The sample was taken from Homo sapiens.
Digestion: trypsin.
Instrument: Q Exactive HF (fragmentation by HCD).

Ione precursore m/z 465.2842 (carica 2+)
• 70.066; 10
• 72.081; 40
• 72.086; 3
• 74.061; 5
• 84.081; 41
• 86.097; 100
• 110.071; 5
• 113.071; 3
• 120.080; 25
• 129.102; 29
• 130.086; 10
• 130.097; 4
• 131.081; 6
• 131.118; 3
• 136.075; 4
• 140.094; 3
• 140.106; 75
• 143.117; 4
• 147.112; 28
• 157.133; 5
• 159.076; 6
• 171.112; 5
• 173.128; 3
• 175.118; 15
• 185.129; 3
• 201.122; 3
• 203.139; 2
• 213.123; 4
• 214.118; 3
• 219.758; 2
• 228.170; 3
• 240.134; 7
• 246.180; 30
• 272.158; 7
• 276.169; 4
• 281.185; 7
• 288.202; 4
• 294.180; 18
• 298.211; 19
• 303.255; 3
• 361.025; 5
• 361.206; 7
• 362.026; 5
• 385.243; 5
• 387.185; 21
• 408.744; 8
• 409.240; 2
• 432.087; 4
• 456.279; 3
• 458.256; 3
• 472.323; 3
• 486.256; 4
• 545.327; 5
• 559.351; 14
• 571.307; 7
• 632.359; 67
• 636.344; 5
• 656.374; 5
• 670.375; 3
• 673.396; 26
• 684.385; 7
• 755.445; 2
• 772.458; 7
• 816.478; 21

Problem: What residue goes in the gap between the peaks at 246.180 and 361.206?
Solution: Measured gap 115.026 versus residue mass 115.027: a match to aspartate (D).

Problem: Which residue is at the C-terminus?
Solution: It is lysine (K).

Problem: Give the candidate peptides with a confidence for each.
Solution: LK[+56.0262]SK[+56.0262]DVK - 0.90

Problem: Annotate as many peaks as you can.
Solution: imm. L/I 86.097 | y5+ 632.359 | imm. K-NH3 84.081 | imm. V 72.081 | y2+ 246.180 | y1-H2O+ 129.102 | y1+ 147.112 | y6+ 816.478 | int. SK[+56.0262]D 387.185 | b2+ 298.211 | y1-NH3+ 130.086 | y6++ 408.744 | y3+ 361.206 | int. K[+56.0262]S 272.158 | int. K[+56.0262]SK[+56.0262]D 571.307 | b2-NH3+ 281.185 | b5+ 684.385 | y4+ 545.327 | b3+ 385.243 | int. SK[+56.0262]DV 486.256 | prec-H2O++ 456.279 | y2-H2O+ 228.170